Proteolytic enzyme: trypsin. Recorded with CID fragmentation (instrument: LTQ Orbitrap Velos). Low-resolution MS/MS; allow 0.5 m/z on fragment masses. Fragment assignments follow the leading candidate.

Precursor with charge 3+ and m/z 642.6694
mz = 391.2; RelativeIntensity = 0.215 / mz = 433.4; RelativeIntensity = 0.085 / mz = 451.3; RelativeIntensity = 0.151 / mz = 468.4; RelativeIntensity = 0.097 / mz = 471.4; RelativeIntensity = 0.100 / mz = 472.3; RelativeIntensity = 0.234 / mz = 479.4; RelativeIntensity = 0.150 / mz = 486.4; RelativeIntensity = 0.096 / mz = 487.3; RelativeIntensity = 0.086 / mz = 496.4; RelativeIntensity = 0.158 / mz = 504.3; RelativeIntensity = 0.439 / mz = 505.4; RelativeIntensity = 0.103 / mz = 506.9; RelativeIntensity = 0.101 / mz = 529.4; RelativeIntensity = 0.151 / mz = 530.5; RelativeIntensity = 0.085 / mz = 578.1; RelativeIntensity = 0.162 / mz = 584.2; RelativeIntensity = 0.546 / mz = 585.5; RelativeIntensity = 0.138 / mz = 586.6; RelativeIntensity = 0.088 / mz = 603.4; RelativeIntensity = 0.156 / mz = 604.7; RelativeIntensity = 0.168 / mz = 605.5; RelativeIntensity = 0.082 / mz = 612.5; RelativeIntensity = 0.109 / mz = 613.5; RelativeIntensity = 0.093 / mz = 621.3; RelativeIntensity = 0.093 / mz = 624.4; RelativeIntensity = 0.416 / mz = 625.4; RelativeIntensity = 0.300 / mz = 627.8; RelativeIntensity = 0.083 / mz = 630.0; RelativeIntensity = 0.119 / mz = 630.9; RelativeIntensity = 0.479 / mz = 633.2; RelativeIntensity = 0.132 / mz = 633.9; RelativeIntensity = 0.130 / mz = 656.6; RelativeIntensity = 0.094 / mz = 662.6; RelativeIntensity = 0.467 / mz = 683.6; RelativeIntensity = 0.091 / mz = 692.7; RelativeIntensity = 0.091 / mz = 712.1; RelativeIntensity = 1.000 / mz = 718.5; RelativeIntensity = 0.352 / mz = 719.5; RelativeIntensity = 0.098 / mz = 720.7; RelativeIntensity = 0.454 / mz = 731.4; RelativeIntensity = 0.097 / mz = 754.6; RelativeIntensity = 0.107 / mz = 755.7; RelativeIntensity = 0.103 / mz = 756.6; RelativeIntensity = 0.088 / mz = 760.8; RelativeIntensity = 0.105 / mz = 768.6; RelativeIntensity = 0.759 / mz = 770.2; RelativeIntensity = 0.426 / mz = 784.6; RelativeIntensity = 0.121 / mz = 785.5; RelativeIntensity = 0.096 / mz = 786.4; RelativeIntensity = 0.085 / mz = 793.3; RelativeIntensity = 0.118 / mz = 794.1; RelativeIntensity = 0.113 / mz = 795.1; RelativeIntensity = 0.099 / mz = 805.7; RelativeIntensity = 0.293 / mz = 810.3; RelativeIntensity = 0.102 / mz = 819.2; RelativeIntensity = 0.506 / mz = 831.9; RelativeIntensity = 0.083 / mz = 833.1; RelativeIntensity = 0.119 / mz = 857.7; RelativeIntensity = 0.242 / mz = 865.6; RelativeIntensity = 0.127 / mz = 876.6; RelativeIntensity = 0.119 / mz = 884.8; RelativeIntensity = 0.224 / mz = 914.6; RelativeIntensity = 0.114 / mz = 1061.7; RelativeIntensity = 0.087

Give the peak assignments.
y3 at 391.2, y4 at 504.3, y4 13C at 505.4, y5 at 603.4, y10++ at 627.8, b13++ at 662.6, b14++ at 712.1, y6 at 718.5, y6 13C at 719.5, y12++ at 720.7, b15++ at 768.6, y13++ at 770.2, y14++ at 805.7, b16++ at 819.2, y7 at 865.6, b17++ at 876.6, y16++ at 884.8, b10 at 914.6, b11 at 1061.7

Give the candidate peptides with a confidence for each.
ASSAAVGKIEFFDVLTDR
Conf.: near certain, 99%

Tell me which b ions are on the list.
b10, b11, b13, b14, b15, b16 and b17.